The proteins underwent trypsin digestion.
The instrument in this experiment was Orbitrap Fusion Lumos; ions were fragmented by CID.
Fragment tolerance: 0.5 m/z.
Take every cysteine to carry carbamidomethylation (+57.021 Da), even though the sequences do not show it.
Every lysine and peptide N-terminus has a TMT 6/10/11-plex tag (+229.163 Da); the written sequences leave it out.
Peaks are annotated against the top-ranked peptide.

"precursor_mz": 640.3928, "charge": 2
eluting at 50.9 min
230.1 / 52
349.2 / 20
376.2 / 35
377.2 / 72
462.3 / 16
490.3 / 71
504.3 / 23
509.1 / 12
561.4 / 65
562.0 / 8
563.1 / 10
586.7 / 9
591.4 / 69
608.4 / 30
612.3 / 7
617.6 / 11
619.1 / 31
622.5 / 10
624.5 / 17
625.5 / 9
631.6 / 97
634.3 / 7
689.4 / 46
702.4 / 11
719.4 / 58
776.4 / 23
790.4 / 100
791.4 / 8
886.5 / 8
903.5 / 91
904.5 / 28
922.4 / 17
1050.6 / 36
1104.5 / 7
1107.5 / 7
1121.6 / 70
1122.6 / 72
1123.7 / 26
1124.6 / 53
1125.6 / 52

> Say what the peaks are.
376.2 [y1 +K], 504.3 [y2 +Q], 591.4 [y3 +S], 719.4 [y4 +Q], 790.4 [y5 +A], 903.5 [y6 +L], 377.2 [b1 +F], 490.3 [b2 +L], 561.4 [b3 +A], 689.4 [b4 +Q], 776.4 [b5 +S], 904.5 [b6 +Q], 702.4 [y4-NH3], 349.2 [a1], 462.3 [a2], 631.6 [prec-H2O²⁺], 791.4 [y5 M+1]

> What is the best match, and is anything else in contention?
FLAQSQK
Estimated probability: 0.99

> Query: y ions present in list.
y1, y2, y3, y4, y5 and y6.

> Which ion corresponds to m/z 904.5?
The peak at m/z 904.5 is b6: the first 6 residues (FLAQSQ), charge 1+.

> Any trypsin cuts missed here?
Missed cleavages: none.